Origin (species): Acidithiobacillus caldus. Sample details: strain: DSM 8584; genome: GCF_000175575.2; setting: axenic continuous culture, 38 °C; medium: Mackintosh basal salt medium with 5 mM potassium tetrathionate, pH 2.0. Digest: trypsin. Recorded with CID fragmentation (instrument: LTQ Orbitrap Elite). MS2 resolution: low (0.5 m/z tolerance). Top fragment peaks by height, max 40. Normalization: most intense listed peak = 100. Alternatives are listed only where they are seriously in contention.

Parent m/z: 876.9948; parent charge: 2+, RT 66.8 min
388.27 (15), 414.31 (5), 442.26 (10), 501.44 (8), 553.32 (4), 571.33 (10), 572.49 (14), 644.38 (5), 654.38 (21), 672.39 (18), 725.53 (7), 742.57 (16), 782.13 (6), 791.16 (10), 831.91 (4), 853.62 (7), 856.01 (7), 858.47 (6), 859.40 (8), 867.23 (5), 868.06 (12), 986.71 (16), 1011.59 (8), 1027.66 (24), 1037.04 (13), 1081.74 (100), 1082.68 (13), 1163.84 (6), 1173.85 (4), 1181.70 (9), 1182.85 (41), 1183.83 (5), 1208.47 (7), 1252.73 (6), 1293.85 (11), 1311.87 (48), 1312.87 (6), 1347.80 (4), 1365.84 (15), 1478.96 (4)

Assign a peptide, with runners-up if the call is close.
GDLGVETPIEGIAILQK
How sure: confident

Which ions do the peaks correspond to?
388.27 [y3] | 414.31 [a5] | 442.26 [b5] | 501.44 [y4] | 553.32 [b6-H2O] | 571.33 [b6] | 572.49 [y5] | 644.38 [a7] | 654.38 [b7-H2O] | 672.39 [b7] | 742.57 [y7] | 782.13 [y15-H2O^2] | 791.16 [y15^2] | 853.62 [y8-H2O] | 868.06 [precursor-H2O^2] | 1011.59 [b10] | 1081.74 [y10] | 1082.68 [y10 iso1] | 1181.70 [b12] | 1182.85 [y11] | 1183.83 [y11 iso1] | 1252.73 [b13] | 1293.85 [y12-H2O] | 1311.87 [y12] | 1312.87 [y12 iso1] | 1347.80 [b14-H2O] | 1365.84 [b14] | 1478.96 [b15]

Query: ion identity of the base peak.
m/z 1081.74 is assigned as y10, that is, the last 10 residues (PIEGIAILQK), charge 1+.

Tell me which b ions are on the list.
b5, b6, b7, b10, b12, b13, b14 and b15.

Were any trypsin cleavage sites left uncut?
Count: 0.

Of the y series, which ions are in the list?
y3, y4, y5, y7, y10, y11, y12 and y15.